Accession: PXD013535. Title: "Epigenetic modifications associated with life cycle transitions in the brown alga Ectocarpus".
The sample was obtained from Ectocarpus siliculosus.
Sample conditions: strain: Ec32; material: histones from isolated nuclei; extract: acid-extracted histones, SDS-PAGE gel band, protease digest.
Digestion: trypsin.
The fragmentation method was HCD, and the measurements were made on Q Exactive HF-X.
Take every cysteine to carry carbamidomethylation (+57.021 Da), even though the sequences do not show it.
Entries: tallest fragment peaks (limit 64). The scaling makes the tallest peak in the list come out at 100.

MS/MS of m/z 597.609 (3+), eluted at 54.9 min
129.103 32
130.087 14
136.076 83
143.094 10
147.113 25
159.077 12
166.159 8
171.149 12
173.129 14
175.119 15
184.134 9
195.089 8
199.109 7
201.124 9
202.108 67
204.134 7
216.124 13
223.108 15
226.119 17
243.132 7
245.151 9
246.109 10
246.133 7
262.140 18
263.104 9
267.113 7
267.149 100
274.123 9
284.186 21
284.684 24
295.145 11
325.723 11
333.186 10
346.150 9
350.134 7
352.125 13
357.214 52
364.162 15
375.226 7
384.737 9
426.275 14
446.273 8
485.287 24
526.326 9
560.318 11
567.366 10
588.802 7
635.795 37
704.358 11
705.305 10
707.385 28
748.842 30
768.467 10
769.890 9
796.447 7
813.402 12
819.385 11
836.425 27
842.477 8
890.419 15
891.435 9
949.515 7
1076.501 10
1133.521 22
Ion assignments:
y1 +K 147.113
y2 +D 262.140
y3 +L 375.226
y6 +NTN 704.358
y7 +D 819.385
y8 +A 890.419
y9 +W 1076.501
y10 +G 1133.521
y11++ +H 635.795
y13++ +PE 748.842
b2 +FF 295.145
y1-H2O 129.103
y1-NH3 130.087
y3-H2O 357.214
a2 267.149
internal PEH-H2O 346.150
internal PEH 364.162
Top hit: FFPEHGWADNTNLDK
Conf.: confident
Mods: none
Calculated monoisotopic mass: 1789.8060 Da
Bond coverage: 10 of 14
Organism: Ectocarpus siliculosus
Order not fixed by the main ion series: P3-E4, N10-N12
Likely co-fragmented peptide: TGSLEFNIASR, 2+, precursor 597.81. Ions: b2 159.077, y1 175.119, b3 246.109, y3 333.186, y4 446.273, y5 560.318, y6 707.385, y7 836.425, y8 949.515